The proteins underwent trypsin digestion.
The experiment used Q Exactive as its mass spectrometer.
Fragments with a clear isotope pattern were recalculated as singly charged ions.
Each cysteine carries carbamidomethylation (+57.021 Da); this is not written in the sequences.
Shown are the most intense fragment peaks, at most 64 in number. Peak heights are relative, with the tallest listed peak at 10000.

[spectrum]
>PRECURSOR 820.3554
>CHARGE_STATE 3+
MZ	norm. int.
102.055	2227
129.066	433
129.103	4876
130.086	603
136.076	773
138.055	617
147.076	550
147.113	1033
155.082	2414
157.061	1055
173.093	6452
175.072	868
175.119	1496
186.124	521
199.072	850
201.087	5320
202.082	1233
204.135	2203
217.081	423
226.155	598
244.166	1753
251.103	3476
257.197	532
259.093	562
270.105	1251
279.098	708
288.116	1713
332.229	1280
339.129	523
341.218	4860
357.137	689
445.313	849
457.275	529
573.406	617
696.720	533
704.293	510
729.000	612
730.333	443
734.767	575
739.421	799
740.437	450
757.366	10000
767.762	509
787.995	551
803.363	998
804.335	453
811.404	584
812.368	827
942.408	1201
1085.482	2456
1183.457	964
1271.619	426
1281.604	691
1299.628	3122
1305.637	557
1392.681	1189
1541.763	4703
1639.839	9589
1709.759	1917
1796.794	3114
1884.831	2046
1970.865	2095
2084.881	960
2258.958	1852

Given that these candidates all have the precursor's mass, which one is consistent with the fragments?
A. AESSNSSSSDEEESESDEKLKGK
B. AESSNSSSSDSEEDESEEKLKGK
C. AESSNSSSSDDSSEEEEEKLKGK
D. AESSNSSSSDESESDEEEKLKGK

Selected: C, AESSNSSSSDDSSEEEEEKLKGK.

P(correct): 0.99
Interpreted peaks:
147.113  y(1)
204.135  y(2)
332.229  y(3)
445.313  y(4)
573.406  y(5)
1305.637  y(11)
1392.681  y(12)
1709.759  y(15)
1796.794  y(16)
942.408  y(17)++
1970.865  y(18)
2084.881  y(19)
2258.958  y(21)
201.087  b(2)
288.116  b(3)
129.103  y(1)-H2O
130.086  y(1)-NH3
186.124  y(2)-H2O
803.363  y(14)-NH3++
270.105  b(3)-H2O
357.137  b(4)-H2O
173.093  a(2)
102.055  E immonium